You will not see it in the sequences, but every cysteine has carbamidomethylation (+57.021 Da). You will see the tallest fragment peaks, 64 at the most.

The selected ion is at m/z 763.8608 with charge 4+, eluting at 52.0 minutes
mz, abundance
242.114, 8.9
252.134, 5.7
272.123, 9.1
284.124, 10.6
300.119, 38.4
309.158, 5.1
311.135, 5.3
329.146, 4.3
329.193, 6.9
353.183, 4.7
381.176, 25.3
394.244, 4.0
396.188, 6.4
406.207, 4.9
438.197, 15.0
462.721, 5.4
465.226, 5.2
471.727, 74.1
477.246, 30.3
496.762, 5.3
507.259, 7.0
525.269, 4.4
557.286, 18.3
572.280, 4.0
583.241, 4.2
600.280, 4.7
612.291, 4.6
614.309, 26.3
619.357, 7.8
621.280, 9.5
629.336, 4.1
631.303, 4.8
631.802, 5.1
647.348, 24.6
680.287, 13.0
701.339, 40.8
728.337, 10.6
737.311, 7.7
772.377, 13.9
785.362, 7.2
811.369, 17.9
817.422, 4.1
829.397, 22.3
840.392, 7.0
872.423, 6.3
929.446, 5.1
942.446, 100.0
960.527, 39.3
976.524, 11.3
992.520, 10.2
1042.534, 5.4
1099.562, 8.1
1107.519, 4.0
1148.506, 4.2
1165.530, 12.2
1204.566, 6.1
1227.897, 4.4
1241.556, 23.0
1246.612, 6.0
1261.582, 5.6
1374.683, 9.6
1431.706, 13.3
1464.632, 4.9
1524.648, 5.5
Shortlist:
* GLPGPPGAP[+15.9949]GPQGFQGPPGEP[+15.9949]GEP[+15.9949]GASGPMGPR (prob. 70%)
* something else (prob. 30%)
Observed mass: 3051.414 Da
Peak assignments: 329.19 -> y3, 557.29 -> y5, 614.31 -> y6, 701.34 -> y7, 772.38 -> y8, 829.40 -> y9, 942.45 -> y10, 471.73 -> y10 2+, 1241.56 -> y13, 621.28 -> y13 2+, 811.37 -> y17 2+, 647.35 -> b8, 817.42 -> b10, 1042.53 -> b12, 1099.56 -> b13, 1246.61 -> b14, 1374.68 -> b15, 1431.71 -> b16, 462.72 -> y10-H2O 2+, 629.34 -> b8-H2O, 619.36 -> a8, 242.11 -> int GAP[+15.9949], 252.13 -> int PGP, 284.12 -> int PGE, 300.12 -> int GEP[+15.9949], 309.16 -> int GPPG, 329.15 -> int P[+15.9949]GAS, 381.18 -> int PPGE, 396.19 -> int P[+15.9949]GPQ, 406.21 -> int PGPPG, 477.25 -> int PGPPGA, 600.28 -> int P[+15.9949]GPQGF

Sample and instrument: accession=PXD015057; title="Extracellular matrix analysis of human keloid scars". The sample was taken from Homo sapiens. Experimental condition: material: dermis (de-epithelialized skin); extract: 4 M guanidine hydrochloride (integral ECM fraction). Digested with trypsin. Instrument for these spectra: Q Exactive.